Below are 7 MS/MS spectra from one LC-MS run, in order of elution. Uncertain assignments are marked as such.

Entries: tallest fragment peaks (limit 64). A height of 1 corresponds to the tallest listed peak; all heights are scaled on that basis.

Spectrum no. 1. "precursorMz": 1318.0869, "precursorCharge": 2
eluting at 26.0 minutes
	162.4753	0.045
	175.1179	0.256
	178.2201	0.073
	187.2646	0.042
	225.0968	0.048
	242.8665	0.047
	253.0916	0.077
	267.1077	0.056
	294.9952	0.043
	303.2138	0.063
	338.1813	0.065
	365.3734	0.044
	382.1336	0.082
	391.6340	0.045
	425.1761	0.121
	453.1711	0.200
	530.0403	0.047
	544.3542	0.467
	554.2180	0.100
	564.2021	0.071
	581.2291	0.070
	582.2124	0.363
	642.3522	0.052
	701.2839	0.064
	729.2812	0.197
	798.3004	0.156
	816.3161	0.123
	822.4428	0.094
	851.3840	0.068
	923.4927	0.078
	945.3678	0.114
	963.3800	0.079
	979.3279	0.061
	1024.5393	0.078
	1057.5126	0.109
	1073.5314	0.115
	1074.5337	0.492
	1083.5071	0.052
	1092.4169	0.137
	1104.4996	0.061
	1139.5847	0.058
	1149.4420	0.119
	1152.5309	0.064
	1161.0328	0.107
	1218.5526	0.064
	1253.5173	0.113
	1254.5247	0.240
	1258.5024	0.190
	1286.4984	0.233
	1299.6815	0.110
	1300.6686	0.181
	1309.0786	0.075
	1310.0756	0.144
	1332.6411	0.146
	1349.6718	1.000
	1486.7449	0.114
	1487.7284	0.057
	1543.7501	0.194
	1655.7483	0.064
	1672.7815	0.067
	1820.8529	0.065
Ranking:
1) AEN[+0.9840]HEFSFEGHPNNTTYDQLKR, probability 85%
Formula: C114H163N33O40 | Theoretical neutral mass: 2634.1735 Da | Bond coverage: 14 of 21 | Precursor neutral mass: 2634.159 Da | Order taken from the database: A1-H4, P12-N14, Y17-D18, Q19-L20
Peak identities: 175.1179 y1, 303.2138 y2, 544.3542 y4, 822.4428 y6, 923.4927 y7, 1024.5393 y8, 1349.6718 y11, 1486.7449 y12, 1543.7501 y13, 1672.7815 y14, 453.1711 b4, 582.2124 b5, 729.2812 b6, 816.3161 b7, 963.3800 b8, 1092.4169 b9, 1149.4420 b10, 1286.4984 b11, 642.3522 y5-NH3, 1332.6411 y11-NH3, 1083.5071 y18-NH3^2+, 564.2021 b5-H2O, 798.3004 b7-H2O, 945.3678 b8-H2O, 425.1761 a4, 554.2180 a5, 701.2839 a6, 1258.5024 a11, 1309.0786 parent-H2O^2+, 225.0968 int N[+0.9840]H-CO, 253.0916 int N[+0.9840]H, 267.1077 int HE, 382.1336 int EN[+0.9840]H

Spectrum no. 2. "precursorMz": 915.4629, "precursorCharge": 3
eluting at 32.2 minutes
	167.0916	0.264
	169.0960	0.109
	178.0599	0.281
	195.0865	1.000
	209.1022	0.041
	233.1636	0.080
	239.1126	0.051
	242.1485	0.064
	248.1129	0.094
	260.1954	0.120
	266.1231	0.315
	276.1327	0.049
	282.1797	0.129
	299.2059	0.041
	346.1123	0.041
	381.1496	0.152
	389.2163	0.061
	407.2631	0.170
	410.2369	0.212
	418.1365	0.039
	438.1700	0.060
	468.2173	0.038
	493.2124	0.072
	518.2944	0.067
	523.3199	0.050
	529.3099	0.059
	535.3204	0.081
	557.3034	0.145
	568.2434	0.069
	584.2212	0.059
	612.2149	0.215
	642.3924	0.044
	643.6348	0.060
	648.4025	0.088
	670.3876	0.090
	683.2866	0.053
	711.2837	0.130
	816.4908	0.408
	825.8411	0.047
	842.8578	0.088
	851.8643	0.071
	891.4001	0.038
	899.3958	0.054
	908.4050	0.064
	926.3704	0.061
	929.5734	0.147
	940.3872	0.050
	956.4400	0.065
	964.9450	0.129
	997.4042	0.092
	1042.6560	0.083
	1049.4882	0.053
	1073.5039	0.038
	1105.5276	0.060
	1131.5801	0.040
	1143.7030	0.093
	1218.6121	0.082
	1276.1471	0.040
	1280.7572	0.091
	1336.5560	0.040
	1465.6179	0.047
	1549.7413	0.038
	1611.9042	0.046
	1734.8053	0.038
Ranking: not identified
Precursor neutral mass: 2743.367 Da

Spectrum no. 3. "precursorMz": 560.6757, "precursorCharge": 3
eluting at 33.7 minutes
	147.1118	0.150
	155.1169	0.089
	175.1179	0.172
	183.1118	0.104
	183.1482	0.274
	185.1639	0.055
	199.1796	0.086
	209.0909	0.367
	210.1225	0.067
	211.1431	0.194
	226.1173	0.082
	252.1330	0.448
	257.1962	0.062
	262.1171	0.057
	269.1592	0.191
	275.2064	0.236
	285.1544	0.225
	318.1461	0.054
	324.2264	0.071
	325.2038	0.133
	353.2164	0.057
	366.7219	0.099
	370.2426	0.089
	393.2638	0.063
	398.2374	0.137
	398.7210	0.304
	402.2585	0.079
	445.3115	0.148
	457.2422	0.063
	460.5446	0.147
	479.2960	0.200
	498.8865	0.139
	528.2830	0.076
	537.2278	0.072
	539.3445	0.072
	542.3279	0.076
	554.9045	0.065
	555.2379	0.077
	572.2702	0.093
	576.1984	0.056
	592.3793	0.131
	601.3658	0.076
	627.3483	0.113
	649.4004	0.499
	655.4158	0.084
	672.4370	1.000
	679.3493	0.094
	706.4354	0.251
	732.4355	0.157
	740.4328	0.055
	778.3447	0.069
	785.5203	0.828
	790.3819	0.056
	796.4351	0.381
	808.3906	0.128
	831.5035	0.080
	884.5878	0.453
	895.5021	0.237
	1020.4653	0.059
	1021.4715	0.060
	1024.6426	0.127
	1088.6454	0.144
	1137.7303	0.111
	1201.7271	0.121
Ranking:
1) [+26.0157]-NKPILGM[+15.9949]VIINGLKK, probability 90%
Theoretical neutral mass: 1679.0168 Da | Bond coverage: 10 of 14 | Precursor neutral mass: 1679.005 Da | Order taken from the database: N1-K2, P3-I4, I10-N11, G12-L13
Peak identities: 147.1118 y1, 275.2064 y2, 445.3115 y4, 672.4370 y6, 785.5203 y7, 393.2638 y7^2+, 884.5878 y8, 1088.6454 y10, 1201.7271 y11, 601.3658 y11^2+, 706.4354 y13^2+, 269.1592 b2, 479.2960 b4, 592.3793 b5, 649.4004 b6, 325.2038 b6^2+, 796.4351 b7, 398.7210 b7^2+, 895.5021 b8, 257.1962 y2-H2O, 542.3279 y5-NH3, 655.4158 y6-NH3, 1024.6426 y10-CH4SO, 1137.7303 y11-CH4SO, 252.1330 b2-NH3, 732.4355 b7-CH4SO, 831.5035 b8-CH4SO, 539.3445 parent-CH4SO^3+, 183.1482 int PI-CO, 211.1431 int PI, 285.1544 int ING, 318.1461 int LGM[+15.9949], 324.2264 int PIL, 398.2374 int IING, 528.2830 int PILGM[+15.9949], 627.3483 int PILGM[+15.9949]V

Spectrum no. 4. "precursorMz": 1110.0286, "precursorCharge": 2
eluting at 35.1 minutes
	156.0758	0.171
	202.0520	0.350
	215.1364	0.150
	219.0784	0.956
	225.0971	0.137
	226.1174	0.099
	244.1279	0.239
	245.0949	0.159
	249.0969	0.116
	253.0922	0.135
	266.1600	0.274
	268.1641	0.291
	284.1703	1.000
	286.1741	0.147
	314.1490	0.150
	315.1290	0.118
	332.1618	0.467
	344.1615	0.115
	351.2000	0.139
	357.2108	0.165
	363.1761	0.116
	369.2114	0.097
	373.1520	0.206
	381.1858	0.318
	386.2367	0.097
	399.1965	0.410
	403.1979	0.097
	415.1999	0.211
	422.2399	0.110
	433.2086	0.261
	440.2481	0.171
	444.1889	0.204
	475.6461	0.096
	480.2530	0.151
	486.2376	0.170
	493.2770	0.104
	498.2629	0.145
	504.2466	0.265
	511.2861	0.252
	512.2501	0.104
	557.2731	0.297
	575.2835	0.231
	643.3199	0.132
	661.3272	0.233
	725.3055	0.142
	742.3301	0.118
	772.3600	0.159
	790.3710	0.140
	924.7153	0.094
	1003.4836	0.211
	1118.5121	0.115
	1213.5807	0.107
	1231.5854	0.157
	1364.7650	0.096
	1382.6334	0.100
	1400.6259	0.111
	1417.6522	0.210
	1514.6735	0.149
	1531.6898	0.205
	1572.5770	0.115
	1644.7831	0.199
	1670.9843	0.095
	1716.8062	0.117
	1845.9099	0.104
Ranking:
1) AM[+15.9949]ITAALNGELDNVEYVN[+0.9840]HK, probability 99%
Formula: C95H151N25O34S | Theoretical neutral mass: 2218.0576 Da | Bond coverage: 15 of 19 | Precursor neutral mass: 2218.043 Da | Order taken from the database: A1-M2, G9-E10, N13-V14, H19-K20
Peak identities: 284.1703 y2, 399.1965 y3, 498.2629 y4, 661.3272 y5, 790.3710 y6, 1003.4836 y8, 1118.5121 y9, 1231.5854 y10, 1417.6522 y12, 1531.6898 y13, 1644.7831 y14, 219.0784 b2, 332.1618 b3, 433.2086 b4, 504.2466 b5, 575.2835 b6, 266.1600 y2-H2O, 381.1858 y3-H2O, 480.2530 y4-H2O, 772.3600 y6-H2O, 1213.5807 y10-H2O, 1400.6259 y12-NH3, 1514.6735 y13-NH3, 268.1641 b3-CH4SO, 314.1490 b3-H2O, 369.2114 b4-CH4SO, 415.1999 b4-H2O, 440.2481 b5-CH4SO, 486.2376 b5-H2O, 511.2861 b6-CH4SO, 557.2731 b6-H2O, 215.1364 int IT, 225.0971 int N[+0.9840]H-CO, 226.1174 int TAA-H2O, 244.1279 int TAA, 253.0922 int N[+0.9840]H, 286.1741 int ITA, 357.2108 int ITAA

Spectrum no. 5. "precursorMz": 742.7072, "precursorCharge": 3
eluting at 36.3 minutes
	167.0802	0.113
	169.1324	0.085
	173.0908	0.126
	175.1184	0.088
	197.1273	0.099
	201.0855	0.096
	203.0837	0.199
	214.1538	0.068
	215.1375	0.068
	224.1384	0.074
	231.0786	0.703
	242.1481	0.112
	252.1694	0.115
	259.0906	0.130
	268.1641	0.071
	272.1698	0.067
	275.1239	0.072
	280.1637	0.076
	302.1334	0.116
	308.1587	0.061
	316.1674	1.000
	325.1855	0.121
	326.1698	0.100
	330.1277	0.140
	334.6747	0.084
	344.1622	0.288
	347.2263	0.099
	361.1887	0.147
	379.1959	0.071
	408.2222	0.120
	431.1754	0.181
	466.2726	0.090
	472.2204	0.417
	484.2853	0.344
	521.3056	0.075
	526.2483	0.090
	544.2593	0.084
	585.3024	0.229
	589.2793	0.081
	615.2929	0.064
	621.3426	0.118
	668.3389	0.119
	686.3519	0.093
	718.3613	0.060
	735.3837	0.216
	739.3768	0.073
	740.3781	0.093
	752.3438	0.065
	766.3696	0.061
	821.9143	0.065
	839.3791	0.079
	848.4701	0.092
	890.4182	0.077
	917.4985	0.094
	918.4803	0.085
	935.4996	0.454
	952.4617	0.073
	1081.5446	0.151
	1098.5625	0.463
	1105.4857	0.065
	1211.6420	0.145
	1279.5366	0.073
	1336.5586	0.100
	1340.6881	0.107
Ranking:
1) [+42.0106]-MGLQLTAEEIYSINHHSLK, probability 90%
Formula: C98H156N26O31S | Theoretical neutral mass: 2225.1151 Da | Bond coverage: 14 of 18 | Precursor neutral mass: 2225.100 Da | Order taken from the database: M1-G2, A7-E8, S17-K19
Peak identities: 347.2263 y3, 484.2853 y4, 621.3426 y5, 735.3837 y6, 848.4701 y7, 935.4996 y8, 1098.5625 y9, 1211.6420 y10, 1340.6881 y11, 231.0786 b2, 344.1622 b3, 472.2204 b4, 585.3024 b5, 686.3519 b6, 466.2726 y4-H2O, 718.3613 y6-NH3, 917.4985 y8-H2O, 918.4803 y8-NH3, 1081.5446 y9-NH3, 668.3389 b6-H2O, 739.3768 b7-H2O, 203.0837 a2, 316.1674 a3, 173.0908 int TA, 197.1273 int LT-H2O, 201.0855 int AE, 214.1538 int LQ-CO, 215.1375 int LT, 242.1481 int LQ, 259.0906 int EE, 275.1239 int HH, 302.1334 int TAE, 330.1277 int AEE, 431.1754 int TAEE

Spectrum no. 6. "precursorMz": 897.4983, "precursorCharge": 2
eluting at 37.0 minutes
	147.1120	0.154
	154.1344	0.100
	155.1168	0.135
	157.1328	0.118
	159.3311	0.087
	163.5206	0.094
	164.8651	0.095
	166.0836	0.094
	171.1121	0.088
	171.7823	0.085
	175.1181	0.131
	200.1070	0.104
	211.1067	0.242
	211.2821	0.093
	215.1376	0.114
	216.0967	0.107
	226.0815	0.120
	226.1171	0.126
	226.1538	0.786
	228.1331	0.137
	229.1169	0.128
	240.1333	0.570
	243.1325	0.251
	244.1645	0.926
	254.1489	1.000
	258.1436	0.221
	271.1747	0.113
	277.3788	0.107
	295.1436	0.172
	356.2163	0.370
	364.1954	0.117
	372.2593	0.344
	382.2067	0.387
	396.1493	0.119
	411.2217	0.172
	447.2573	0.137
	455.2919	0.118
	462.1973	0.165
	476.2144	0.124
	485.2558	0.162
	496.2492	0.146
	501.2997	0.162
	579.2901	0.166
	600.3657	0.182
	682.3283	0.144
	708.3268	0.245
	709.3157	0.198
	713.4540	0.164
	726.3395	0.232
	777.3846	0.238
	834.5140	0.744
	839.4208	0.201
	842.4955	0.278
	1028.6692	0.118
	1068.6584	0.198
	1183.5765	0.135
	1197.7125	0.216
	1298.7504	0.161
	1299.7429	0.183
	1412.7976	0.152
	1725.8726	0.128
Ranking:
1) [+26.0157]-LNQNTEIIELVEKPK, probability 90%
Theoretical neutral mass: 1792.9935 Da | Bond coverage: 13 of 14 | Precursor neutral mass: 1792.982 Da | Order taken from the database: L1-N2
Peak identities: 147.1120 y1, 244.1645 y2, 372.2593 y3, 501.2997 y4, 600.3657 y5, 713.4540 y6, 842.4955 y7, 1068.6584 y9, 1197.7125 y10, 1298.7504 y11, 1412.7976 y12, 254.1489 b2, 382.2067 b3, 496.2492 b4, 726.3395 b6, 839.4208 b7, 364.1954 b3-H2O, 579.2901 b5-H2O, 708.3268 b6-H2O, 709.3157 b6-NH3, 226.1538 a2, 211.1067 int VE-H2O, 215.1376 int EI-CO, 216.0967 int NT, 229.1169 int VE, 240.1333 int EK-H2O, 243.1325 int EI, 258.1436 int EK, 356.2163 int EII, 485.2558 int EIIE, 1299.7429 y11 isotope

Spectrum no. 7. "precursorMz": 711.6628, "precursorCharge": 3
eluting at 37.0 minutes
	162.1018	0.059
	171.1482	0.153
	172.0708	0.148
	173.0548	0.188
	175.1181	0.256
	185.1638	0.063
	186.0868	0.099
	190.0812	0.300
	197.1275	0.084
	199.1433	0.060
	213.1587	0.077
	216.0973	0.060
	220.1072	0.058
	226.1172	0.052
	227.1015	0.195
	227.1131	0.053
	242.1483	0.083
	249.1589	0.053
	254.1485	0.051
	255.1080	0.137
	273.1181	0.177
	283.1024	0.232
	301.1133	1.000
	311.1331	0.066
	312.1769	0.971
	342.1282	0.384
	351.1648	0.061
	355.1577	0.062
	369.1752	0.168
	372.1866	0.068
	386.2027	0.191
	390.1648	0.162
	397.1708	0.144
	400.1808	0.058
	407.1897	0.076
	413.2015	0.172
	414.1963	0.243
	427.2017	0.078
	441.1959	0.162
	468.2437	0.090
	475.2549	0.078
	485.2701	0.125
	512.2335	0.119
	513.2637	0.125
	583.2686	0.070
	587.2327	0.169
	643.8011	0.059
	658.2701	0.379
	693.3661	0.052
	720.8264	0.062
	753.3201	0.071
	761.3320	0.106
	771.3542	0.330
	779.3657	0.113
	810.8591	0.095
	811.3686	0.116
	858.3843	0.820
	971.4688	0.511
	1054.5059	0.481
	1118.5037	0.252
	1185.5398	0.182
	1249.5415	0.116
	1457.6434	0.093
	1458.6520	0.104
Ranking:
1) N[+0.9840]GQIVVGNTMM[+15.9949]LSLAC[+57.0215]DHR, probability 90%
Formula: C86H145N27O30S3 | Theoretical neutral mass: 2131.9813 Da | Bond coverage: 15 of 18 | Precursor neutral mass: 2131.967 Da | Order taken from the database: N1-G2, G7-T9
Peak identities: 175.1181 y1, 312.1769 y2, 427.2017 y3, 587.2327 y4, 658.2701 y5, 771.3542 y6, 858.3843 y7, 971.4688 y8, 1118.5037 y9, 1249.5415 y10, 761.3320 y13^2+, 810.8591 y14^2+, 173.0548 b2, 301.1133 b3, 414.1963 b4, 513.2637 b5, 1054.5059 y9-CH4SO, 1185.5398 y10-CH4SO, 283.1024 b3-H2O, 397.1708 b4-NH3, 273.1181 a3, 386.2027 a4, 485.2701 a5, 171.1482 int VV-CO, 172.0708 int GN, 185.1638 int IV-CO, 186.0868 int GQ, 199.1433 int VV, 213.1587 int IV, 216.0973 int NT, 242.1483 int QI, 372.1866 int VGNT

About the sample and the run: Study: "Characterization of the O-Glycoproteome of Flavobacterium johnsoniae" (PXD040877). Taxon: Flavobacterium johnsoniae UW101. Sample conditions: strain: UW101; material: soluble fraction; extract: SDS-PAGE gel bands, trypsin digest. The peptides come from proteins digested with trypsin. The spectra were recorded on Orbitrap Fusion Lumos.